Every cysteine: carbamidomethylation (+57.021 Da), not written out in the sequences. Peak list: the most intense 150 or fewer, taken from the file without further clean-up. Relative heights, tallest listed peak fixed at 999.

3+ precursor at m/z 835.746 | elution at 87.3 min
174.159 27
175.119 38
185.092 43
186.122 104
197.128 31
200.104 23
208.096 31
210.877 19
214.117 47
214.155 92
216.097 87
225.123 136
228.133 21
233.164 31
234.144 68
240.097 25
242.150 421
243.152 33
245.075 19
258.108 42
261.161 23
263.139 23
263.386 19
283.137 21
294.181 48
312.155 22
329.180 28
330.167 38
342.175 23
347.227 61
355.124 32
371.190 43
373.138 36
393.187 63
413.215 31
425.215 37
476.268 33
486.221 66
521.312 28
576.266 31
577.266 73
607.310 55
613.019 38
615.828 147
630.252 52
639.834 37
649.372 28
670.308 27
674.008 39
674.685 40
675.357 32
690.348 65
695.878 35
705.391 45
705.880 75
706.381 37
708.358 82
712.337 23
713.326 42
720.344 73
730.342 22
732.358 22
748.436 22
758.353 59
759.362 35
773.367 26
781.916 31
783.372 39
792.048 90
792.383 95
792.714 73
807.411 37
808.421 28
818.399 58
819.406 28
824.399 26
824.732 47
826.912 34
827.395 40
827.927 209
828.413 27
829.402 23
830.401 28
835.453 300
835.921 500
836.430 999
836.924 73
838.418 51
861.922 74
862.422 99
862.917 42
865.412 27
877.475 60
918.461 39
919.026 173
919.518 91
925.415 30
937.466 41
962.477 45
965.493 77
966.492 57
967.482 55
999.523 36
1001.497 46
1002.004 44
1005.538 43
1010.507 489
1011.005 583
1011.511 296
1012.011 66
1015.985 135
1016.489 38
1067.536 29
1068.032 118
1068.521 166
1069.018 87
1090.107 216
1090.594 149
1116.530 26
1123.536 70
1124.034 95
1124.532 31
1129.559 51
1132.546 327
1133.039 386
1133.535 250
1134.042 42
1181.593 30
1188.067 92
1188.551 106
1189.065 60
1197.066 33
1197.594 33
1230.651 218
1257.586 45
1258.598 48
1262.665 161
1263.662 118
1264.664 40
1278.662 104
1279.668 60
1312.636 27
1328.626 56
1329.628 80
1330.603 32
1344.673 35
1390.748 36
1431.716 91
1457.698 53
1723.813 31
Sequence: IQEDPSLCGDKPSISAVTMELSK
Assignment confidence: 0.99
Runners-up: none in contention
PTMs: only the fixed ones | Molecular formula: C105H177N27O39S2 | Backbone bonds with an ion: 15 of 22 | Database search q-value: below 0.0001 | Neutral mass: 2504.216 Da
Peak labels:
a2 214.155
b2-17 225.123
y2 234.144
b2 242.150
b2 isotope 243.152
internal ELS-18 312.155
internal ELS 330.167
y3 347.227
b3 371.190
y4 476.268
b4 486.221
y5 607.310
internal PSLCGD 630.252
b6 670.308
y6-18 690.348
y13^2 695.878
y6 708.358
y15^2 781.916
b7 783.372
y7 807.411
y7 isotope 808.421
y16^2 861.922
y16^2 isotope 862.422
y16^2 2nd isotope 862.917
y17^2 918.461
b8-18 925.415
y9 965.493
y9 isotope 966.492
y19-18^2 1001.497
y19-18^2 isotope 1002.004
y19^2 1010.507
y19^2 isotope 1011.005
y19^2 2nd isotope 1011.511
y19^2 3rd isotope 1012.011
y20^2 1068.032
y21-18^2 1123.536
y21-18^2 isotope 1124.034
y21-18^2 2nd isotope 1124.532
y21^2 1132.546
y21^2 isotope 1133.039
y21^2 2nd isotope 1133.535
y21^2 3rd isotope 1134.042
y22-17^2 1188.067
y12 1262.665
y12 isotope 1263.662
y12 2nd isotope 1264.664
y13 1390.748

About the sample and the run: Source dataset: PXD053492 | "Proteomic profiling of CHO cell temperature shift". Species sampled: Cricetulus griseus. Sample conditions: strain: CHO-K1 (monoclonal antibody producing); material: cells; medium: SFM-II; treatment: temperature shift to 31 °C. Peptides were generated by digestion with trypsin. Acquisition: HCD on Orbitrap Eclipse.